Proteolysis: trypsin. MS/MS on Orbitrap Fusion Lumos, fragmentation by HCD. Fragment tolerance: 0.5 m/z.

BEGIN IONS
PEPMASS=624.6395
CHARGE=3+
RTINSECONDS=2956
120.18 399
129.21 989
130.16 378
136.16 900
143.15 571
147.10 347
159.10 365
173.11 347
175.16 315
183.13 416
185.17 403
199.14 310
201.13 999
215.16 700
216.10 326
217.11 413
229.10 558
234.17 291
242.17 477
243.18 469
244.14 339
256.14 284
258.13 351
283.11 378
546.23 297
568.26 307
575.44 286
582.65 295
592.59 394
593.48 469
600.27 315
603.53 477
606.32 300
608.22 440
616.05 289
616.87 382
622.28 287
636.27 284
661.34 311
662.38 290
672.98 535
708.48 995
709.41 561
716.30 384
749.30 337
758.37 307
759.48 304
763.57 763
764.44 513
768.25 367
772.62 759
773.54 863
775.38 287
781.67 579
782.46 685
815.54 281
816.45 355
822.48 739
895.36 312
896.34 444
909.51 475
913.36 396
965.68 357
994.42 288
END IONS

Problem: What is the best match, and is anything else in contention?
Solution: EVVEAYDAVKNEYQSK [99%]

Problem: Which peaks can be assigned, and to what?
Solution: immonium Y (136.16), y(1) (147.10), a(2) (201.13), b(2) (229.10), y(2) (234.17), y(10)-H2O++ or y(10)-NH3++ (582.65), y(5)-H2O (636.27), y(11)++ (672.98), y(12)++ (708.48), y(6) (768.25), y(14)++ (822.48), y(7) (896.34)

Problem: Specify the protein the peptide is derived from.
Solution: GB1/RHD3-type G domain-containing protein (A0A913Y2M3), residues 373 to 388.

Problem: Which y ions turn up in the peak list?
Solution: y1, y2, y6, y7, y11, y12 and y14.